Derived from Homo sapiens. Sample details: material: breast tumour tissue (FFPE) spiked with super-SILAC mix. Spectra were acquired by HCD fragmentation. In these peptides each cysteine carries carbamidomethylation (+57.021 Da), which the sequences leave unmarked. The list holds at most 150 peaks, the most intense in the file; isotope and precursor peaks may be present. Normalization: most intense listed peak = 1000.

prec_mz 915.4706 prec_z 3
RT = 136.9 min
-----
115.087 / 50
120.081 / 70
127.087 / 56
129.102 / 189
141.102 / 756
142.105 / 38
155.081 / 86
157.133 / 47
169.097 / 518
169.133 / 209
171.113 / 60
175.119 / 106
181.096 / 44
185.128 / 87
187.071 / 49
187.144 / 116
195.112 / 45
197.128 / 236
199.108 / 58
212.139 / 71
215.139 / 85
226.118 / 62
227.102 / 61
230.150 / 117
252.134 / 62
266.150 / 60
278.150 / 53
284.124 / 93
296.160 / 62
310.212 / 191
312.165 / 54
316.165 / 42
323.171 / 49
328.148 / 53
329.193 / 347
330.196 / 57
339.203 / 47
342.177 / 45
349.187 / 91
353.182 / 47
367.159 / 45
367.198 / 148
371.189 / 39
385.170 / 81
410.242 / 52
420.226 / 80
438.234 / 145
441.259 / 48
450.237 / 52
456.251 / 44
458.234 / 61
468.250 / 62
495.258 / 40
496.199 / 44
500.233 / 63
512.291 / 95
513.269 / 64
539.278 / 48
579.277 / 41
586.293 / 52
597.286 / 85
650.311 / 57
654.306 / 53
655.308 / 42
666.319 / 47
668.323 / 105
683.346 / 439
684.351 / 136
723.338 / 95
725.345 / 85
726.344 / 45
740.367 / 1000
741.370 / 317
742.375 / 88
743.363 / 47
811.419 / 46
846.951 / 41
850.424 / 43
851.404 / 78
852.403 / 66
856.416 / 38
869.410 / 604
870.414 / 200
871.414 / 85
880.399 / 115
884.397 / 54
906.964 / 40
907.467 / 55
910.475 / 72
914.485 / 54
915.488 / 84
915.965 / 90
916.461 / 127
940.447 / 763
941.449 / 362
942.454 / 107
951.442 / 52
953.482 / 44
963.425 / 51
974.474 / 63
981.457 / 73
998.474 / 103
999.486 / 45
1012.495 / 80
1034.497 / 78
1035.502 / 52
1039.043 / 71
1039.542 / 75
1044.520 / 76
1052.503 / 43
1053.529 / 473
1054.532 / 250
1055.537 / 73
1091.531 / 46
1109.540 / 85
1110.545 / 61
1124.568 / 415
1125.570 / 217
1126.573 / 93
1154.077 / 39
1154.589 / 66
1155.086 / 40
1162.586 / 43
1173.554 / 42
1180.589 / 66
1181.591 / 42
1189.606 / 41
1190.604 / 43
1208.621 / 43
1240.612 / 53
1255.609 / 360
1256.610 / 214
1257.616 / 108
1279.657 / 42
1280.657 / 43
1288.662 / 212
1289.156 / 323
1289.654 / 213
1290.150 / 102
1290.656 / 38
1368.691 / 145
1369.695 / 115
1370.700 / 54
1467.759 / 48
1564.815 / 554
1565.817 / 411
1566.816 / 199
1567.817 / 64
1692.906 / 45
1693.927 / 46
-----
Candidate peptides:
- APPTATEGPETKPVLMALAEGPGAEGPR (0.99)
PTMs: none
Monoisotopic mass: 2743.3851 Da
Precursor mass error: +1.8 ppm
Bonds covered: 23 of 27
Taxon: Homo sapiens
Measured neutral mass: 2743.390 Da
Order not fixed by the main ion series: A1-P2, P9-E10, G23-A24, G26-P27
Peak assignments: y1 = 175.119, y3 = 329.193, y4 = 458.234, y6 = 586.293, y7 = 683.346, y7^2 = 342.177, y8 = 740.367, y9 = 869.410, y10 = 940.447, y11 = 1053.529, y12 = 1124.568, y13 = 1255.609, y14 = 1368.691, y15 = 1467.759, y16 = 1564.815, y17 = 1692.906, y17^2 = 846.951, y21^2 = 1039.043, y23^2 = 1154.077, y24^2 = 1189.606, y26^2 = 1288.662, b2 = 169.097, b3 = 266.150, b4 = 367.198, b5 = 438.234, b6 = 539.278, b7 = 668.323, b8 = 725.345, b10 = 951.442, b12 = 1180.589, y3-NH3 = 312.165, y7-NH3 = 666.319, y8-NH3 = 723.338, y9-H2O = 851.404, y19-NH3^2 = 953.482, y26-H2O^2 = 1279.657, b4-H2O = 349.187, b5-H2O = 420.226, b7-H2O = 650.311, a2 = 141.102, a4 = 339.203, a5 = 410.242, internal-GP-CO = 127.087, internal-GP = 155.081, internal-AL-CO = 157.133, internal-PV-CO = 169.133, internal-PT-CO = 171.113, internal-PT-H2O = 181.096, internal-AL = 185.128, internal-EG = 187.071, internal-PP = 195.112, internal-PV = 197.128, internal-PT = 199.108, internal-TK-H2O = 212.139, internal-PGA = 226.118, internal-PE = 227.102, internal-TK = 230.150, internal-PPT-H2O = 278.150, internal-EGP = 284.124, internal-PPT = 296.160, internal-PVL = 310.212, internal-PET = 328.148, internal-TEGP = 385.170, internal-PTATE = 500.233, internal-PVLMA = 512.291, internal-PPTATE = 597.286, a2+i = 142.105, y3+i = 330.196, y7+i = 684.351, b8+i = 726.344, y8+i = 741.370, y8+2i = 742.375, y9-H2O+i = 852.403, y9+i = 870.414, y9+2i = 871.414, y10+i = 941.449, y10+2i = 942.454, y21^2+i = 1039.542, y11+i = 1054.532, y11+2i = 1055.537, y12+i = 1125.570, y12+2i = 1126.573, b12+i = 1181.591, y13+i = 1256.610, y13+2i = 1257.616, y26^2+i = 1289.156, y26^2+2i = 1289.654, y26^2+3i = 1290.150, y14+i = 1369.695, y14+2i = 1370.700, y16+i = 1565.817, y16+2i = 1566.816, y16+3i = 1567.817